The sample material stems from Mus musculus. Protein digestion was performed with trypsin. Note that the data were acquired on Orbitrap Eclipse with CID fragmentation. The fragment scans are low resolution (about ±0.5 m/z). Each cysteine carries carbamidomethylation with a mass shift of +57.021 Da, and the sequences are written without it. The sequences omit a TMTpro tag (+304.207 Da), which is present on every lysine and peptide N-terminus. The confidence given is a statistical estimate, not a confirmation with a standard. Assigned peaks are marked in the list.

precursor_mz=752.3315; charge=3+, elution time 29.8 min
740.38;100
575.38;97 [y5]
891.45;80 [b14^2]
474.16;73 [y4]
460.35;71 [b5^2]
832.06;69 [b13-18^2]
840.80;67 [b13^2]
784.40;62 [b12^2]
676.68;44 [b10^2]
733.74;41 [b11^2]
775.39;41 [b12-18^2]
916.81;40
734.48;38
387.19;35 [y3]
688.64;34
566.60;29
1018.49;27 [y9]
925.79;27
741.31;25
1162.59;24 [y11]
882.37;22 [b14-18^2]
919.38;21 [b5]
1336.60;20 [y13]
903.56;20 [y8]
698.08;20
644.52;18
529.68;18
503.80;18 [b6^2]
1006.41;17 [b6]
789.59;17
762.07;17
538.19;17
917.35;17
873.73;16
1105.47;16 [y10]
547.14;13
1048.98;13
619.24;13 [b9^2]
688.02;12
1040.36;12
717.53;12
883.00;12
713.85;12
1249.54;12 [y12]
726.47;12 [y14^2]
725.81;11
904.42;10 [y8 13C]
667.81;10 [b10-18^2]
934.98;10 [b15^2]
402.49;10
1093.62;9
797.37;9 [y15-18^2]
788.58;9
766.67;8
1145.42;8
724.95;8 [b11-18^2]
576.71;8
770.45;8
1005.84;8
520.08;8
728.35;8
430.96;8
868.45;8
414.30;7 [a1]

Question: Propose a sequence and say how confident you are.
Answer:
  HSDCDSSGSDNTLTSPDR (confidence 99%)

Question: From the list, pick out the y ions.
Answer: y3, y4, y5, y8, y9, y10, y11, y12, y13 and y14.

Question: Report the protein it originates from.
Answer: Serine/threonine-protein kinase VRK3 (Vrk3, Q8K3G5), residues 77 to 94.

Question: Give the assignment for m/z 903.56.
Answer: Assignment for m/z 903.56: y8, i.e. the last 8 residues (NTLTSPDR), charge 1+.